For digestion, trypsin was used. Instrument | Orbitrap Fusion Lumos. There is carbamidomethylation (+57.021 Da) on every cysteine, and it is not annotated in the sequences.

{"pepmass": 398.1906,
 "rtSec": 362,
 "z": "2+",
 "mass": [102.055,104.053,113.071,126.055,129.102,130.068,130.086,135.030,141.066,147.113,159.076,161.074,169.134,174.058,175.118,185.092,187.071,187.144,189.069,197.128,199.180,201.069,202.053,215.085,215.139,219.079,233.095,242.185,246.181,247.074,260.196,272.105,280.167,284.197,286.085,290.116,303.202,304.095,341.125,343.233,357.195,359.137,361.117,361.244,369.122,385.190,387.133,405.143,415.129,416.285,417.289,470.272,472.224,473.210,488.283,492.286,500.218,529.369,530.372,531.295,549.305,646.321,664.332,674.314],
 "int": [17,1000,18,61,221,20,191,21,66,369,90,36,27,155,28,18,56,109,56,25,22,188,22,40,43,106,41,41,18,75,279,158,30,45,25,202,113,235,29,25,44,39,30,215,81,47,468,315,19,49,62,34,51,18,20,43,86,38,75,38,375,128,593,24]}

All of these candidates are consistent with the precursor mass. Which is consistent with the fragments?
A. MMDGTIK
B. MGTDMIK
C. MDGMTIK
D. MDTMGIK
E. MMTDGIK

Choose C, MDGMTIK.

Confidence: 99%
Explained peaks:
104.053: imm. M
664.332: y6
549.305: y5
147.113: y1
405.143: internal-DGMT
260.196: y2
304.095: b3
129.102: y1-H2O
361.244: y3
290.116: internal-GMT
130.086: y1-NH3
272.105: internal-GMT-H2O
646.321: y6-H2O
187.144: internal-TI-CO
219.079: a2
247.074: b2
189.069: internal-GM
215.139: internal-TI
492.286: y4
233.095: internal-MT
242.185: y2-H2O
215.085: internal-MT-H2O
531.295: y5-H2O
161.074: internal-GM-CO
286.085: b3-H2O
343.233: y3-H2O
197.128: internal-TI-H2O